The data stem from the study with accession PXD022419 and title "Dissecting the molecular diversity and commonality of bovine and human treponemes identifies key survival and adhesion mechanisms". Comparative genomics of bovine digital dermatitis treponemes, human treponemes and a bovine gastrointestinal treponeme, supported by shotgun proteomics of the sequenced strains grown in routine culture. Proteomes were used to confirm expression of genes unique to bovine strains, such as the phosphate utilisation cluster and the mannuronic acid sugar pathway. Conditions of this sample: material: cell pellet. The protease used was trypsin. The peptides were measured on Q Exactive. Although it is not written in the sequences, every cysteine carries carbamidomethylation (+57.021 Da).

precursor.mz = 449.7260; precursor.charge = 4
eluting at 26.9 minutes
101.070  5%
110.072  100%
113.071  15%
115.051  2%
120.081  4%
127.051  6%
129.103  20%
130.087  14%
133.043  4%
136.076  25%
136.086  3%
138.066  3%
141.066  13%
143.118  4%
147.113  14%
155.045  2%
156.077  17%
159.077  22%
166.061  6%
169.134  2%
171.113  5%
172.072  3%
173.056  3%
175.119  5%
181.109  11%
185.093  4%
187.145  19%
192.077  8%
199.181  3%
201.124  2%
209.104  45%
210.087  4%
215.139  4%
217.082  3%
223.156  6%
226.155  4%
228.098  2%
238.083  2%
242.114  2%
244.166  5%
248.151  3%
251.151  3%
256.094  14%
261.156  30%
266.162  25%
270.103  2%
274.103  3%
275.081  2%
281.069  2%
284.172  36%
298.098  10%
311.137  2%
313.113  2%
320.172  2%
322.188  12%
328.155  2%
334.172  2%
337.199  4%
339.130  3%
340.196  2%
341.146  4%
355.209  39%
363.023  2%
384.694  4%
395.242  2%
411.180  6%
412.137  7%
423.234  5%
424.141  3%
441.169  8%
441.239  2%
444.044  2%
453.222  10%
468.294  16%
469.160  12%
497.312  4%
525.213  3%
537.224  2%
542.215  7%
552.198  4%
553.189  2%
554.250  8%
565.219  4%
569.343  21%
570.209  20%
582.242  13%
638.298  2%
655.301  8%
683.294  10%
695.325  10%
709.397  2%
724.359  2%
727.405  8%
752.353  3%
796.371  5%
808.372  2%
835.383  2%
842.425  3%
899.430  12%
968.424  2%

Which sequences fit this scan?
TGNCHILGTDGTTIAHK
Estimated probability: 0.99

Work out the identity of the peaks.
imm H at 110.072, internal AH at 209.104, y3 at 355.209, y2 at 284.172, y2-H2O at 266.162, b2 at 159.077, y5 at 569.343, b5 at 570.209, y1-H2O at 129.103, internal TI-CO at 187.145, y4 at 468.294, y1 at 147.113, y1-NH3 at 130.087, b3-NH3 at 256.094, b2-H2O at 141.066, internal GNCH at 469.160, internal IAH at 322.188, internal AH-CO at 181.109, internal CH at 298.098, b6 at 683.294, a6 at 655.301, y7 at 727.405, internal NCH at 412.137, a5 at 542.215, internal HI-CO at 223.156, internal CHI at 411.180, b7 at 796.371, internal TIAH at 423.234, internal LG at 171.113, y3-H2O at 337.199, b5-H2O at 552.198, imm C(cam) at 133.043, internal LG-CO at 143.118, internal TI at 215.139, internal HI at 251.151, internal GTD at 274.103, internal DG at 173.056, internal GN at 172.072, internal TD at 217.082, b5-NH3 at 553.189, y10^3 at 334.172, internal NC at 275.081, b8-H2O at 835.383, internal CH-CO at 270.103, y7-H2O at 709.397